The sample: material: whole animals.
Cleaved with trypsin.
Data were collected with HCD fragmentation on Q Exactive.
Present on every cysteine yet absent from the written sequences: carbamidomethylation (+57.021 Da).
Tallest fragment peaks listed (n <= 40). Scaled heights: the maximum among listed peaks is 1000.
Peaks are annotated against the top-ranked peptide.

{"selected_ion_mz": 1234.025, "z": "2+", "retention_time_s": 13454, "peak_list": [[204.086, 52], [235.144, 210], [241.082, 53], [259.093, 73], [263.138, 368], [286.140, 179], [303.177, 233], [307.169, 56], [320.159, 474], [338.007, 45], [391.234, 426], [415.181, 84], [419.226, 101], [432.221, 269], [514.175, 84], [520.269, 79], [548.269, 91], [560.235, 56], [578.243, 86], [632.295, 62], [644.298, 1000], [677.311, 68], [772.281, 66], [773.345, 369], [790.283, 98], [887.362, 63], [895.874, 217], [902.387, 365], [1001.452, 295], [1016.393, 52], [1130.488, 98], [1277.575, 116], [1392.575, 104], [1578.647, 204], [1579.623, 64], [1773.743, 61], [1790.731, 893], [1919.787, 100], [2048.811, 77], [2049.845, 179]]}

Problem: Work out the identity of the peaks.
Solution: 235.14 a2; 241.08 int(EE-H2O); 259.09 int(EE); 263.14 b2; 286.14 int(GVE); 303.18 y3; 320.16 b3; 391.23 a4; 415.18 int(GVEE); 419.23 b4; 432.22 y4; 514.18 int(PDGED); 548.27 b5; 644.30 y6; 677.31 b6; 773.35 y7; 887.36 y16-NH3++; 895.87 y16++; 902.39 y8; 1001.45 y9; 1016.39 y18-NH3++; 1130.49 y10; 1277.58 y11; 1392.58 y12; 1578.65 y14; 1790.73 y16; 1919.79 y17; 2048.81 y18

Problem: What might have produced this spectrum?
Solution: YVGVEEPDGEDFEVEEPDEGAR (99%)